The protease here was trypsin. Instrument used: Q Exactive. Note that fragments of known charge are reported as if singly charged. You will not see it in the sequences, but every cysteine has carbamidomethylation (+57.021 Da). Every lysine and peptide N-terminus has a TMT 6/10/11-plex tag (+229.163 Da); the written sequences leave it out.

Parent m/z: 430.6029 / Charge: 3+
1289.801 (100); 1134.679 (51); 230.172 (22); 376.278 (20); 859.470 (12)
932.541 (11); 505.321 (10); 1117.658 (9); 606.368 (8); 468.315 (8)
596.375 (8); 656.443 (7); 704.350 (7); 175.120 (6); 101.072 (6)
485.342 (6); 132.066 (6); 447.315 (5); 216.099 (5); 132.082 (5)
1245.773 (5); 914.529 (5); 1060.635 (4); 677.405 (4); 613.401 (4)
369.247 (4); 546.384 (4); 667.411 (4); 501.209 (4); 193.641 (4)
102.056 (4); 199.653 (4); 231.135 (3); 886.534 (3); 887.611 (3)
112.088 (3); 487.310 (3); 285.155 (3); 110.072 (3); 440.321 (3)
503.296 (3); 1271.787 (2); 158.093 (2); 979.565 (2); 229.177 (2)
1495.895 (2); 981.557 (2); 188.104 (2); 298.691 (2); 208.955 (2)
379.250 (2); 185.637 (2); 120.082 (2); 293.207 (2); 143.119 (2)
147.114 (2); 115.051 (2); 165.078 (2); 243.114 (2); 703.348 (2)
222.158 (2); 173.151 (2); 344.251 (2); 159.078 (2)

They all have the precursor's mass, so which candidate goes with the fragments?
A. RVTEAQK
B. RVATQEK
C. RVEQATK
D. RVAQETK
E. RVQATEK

Answer: E (RVQATEK).

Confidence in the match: 0.99
Fragment ions:
mz,ion
101.07,Imm-Q
102.06,Imm-E
112.09,Imm-R-NH3
193.64,b1++
230.17,tag ion
298.69,b3-NH3++
376.28,y1
468.32,b2-NH3
485.34,b2
487.31,y2-H2O
505.32,y2
596.38,b3-NH3
606.37,y3
613.40,b3
667.41,b4-NH3
677.41,y4
886.53,a6
914.53,b6
1289.80,prec